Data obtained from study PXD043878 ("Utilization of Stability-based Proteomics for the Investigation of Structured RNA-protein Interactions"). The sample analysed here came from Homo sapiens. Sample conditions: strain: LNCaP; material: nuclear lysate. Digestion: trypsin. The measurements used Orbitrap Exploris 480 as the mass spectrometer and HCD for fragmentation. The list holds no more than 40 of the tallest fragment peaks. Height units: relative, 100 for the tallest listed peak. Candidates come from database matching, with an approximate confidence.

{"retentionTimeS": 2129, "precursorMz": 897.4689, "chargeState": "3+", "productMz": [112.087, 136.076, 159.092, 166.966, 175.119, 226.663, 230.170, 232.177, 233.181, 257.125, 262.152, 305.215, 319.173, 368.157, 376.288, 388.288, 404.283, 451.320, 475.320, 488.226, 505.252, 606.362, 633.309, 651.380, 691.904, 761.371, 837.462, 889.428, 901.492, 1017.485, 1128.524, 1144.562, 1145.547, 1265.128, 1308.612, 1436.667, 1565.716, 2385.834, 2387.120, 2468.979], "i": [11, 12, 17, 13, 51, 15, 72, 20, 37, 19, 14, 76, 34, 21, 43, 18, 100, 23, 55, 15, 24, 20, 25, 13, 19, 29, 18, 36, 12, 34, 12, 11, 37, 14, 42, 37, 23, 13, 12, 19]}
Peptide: [TMTpro]-VAMSK[TMTpro]EQYQQQQQWGSR
Reliability: 99%
Mods: a TMTpro tag on the N-terminus and a TMTpro tag on K5; Molecular formula: C104[13C]14H186N30[15N]4O35S; Precursor mass error: -1.6 ppm; Explained intensity: 74%; Bonds covered: 15 of 16; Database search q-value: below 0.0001; From protein: Heterogeneous nuclear ribonucleoprotein D0 (HNRNPD, Q14103); Residues: 256-272; Organism: Homo sapiens
Matched peaks:
404.28,b1
305.22,intact tag
475.32,b2
175.12,y1
376.29,a1
1308.61,y10
1145.55,y9
1436.67,y11
889.43,y7
319.17,y3
1017.49,y8
761.37,y6
633.31,y5
505.25,y4
1565.72,y12
606.36,b3
691.90,b7²⁺
257.13,int(QQ)
837.46,b9²⁺
159.09,imm W
488.23,y4-NH3
262.15,y2
651.38,int(MSK[TMTpro])
1128.52,y9-NH3
901.49,b10²⁺
136.08,imm Y
112.09,imm R-NH3